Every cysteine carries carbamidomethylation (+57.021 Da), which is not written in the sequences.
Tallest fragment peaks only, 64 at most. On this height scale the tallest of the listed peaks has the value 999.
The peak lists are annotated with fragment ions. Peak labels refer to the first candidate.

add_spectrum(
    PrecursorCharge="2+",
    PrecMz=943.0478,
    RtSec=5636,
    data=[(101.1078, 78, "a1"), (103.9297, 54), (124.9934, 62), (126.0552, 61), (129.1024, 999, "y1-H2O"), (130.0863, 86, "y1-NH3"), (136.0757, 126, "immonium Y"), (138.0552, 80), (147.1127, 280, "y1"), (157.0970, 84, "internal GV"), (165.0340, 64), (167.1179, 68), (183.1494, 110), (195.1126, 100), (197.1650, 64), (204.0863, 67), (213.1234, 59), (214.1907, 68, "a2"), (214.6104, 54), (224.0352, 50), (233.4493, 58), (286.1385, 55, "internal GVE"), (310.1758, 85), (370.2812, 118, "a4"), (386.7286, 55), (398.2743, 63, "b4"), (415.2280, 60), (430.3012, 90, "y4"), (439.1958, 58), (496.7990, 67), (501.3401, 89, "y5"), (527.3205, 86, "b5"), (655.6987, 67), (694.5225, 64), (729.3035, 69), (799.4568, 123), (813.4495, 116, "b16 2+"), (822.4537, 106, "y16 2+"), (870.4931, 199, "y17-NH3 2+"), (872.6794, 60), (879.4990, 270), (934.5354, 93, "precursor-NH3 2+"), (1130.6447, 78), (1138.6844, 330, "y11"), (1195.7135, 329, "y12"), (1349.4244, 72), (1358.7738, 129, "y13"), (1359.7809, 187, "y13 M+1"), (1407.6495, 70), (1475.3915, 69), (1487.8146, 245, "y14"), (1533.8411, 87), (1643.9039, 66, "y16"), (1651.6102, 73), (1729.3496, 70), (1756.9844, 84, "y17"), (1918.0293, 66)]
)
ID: KLGVEYGPAAIREAGLLK
Confidence in the match: 0.99
PTMs: none
Chemical formula: C86H145N23O24
Error: -1.2 ppm
Matched intensity: 62%
Backbone bonds with an ion: 10 of 17
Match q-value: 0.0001
Organism: Mus musculus

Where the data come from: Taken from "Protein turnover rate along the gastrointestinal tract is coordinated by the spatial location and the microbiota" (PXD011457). Sample from Mus musculus. Sample conditions: fraction: SAX fraction pH 11. The proteins had been digested by trypsin. Fragment ions were generated by HCD.